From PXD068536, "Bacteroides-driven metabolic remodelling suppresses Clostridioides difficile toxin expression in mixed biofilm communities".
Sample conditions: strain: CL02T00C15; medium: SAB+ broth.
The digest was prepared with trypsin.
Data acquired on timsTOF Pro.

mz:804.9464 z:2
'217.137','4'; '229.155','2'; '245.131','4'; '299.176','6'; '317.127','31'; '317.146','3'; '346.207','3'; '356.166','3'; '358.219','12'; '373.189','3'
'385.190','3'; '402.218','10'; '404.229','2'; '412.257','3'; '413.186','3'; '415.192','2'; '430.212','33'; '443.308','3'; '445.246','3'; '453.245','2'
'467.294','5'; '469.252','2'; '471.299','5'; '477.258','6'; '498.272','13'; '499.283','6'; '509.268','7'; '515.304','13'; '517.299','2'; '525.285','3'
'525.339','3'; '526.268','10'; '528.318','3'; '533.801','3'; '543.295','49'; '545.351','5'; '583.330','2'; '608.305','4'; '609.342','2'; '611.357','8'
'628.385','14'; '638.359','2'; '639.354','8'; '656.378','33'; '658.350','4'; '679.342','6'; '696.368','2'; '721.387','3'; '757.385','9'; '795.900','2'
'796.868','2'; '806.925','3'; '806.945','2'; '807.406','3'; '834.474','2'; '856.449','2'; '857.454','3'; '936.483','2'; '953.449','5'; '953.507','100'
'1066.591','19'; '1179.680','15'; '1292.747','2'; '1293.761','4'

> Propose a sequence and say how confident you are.
GQMILIPVTFYAQK
Posterior probability: 98%

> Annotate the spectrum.
y3+ at 346.207, y4+ at 509.268, y6+ at 757.385, y7+ at 856.449, y8+ at 953.507, y8++ at 477.258, y9+ at 1066.591, y9++ at 533.801, y10+ at 1179.680, y11+ at 1292.747, b3+ at 317.127, b4+ at 430.212, b5+ at 543.295, b6+ at 656.378, y8-NH3+ at 936.483, b4-NH3+ at 413.186, b5-H2O+ at 525.285, b5-NH3+ at 526.268, b6-H2O+ at 638.359, b6-NH3+ at 639.354, a4+ at 402.218, a5+ at 515.304, a6+ at 628.385, int. MI-CO at 217.137, int. MI at 245.131, int. QMI at 373.189, int. PVTF at 445.246, int. MILI at 471.299, int. PVTFY at 608.305, int. PVTFYA at 679.342

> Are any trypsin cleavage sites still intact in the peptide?
Zero.

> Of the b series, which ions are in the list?
b3, b4, b5 and b6.

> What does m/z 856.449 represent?
The peak at m/z 856.449 comes from y7+, that is, the last 7 residues (VTFYAQK), charge 1+.

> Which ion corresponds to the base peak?
Peak at m/z 953.507, assigned y8+: the last 8 residues (PVTFYAQK), charge 1+.